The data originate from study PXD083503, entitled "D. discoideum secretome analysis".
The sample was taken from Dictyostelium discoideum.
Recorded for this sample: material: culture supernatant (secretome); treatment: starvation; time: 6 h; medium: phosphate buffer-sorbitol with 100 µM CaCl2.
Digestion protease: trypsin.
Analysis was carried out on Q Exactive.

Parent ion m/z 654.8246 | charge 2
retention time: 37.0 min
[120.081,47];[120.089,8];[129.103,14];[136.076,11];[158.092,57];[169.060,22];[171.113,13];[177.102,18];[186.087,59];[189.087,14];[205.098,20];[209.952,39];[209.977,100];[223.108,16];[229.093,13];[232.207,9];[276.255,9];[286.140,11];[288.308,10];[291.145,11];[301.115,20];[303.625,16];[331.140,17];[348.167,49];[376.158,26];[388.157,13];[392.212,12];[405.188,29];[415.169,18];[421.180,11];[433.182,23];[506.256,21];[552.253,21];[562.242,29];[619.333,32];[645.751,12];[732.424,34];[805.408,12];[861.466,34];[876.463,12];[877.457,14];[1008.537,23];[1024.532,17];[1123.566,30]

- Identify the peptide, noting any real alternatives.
  1. NADFEIINTGSK: confident, 99%

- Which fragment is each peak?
  392.21 (y4), 506.26 (y5), 619.33 (y6), 732.42 (y7), 861.47 (y8), 1008.54 (y9), 1123.57 (y10), 186.09 (b2), 301.12 (b3), 129.10 (y1-H2O), 169.06 (b2-NH3), 158.09 (a2), 120.08 (imm F)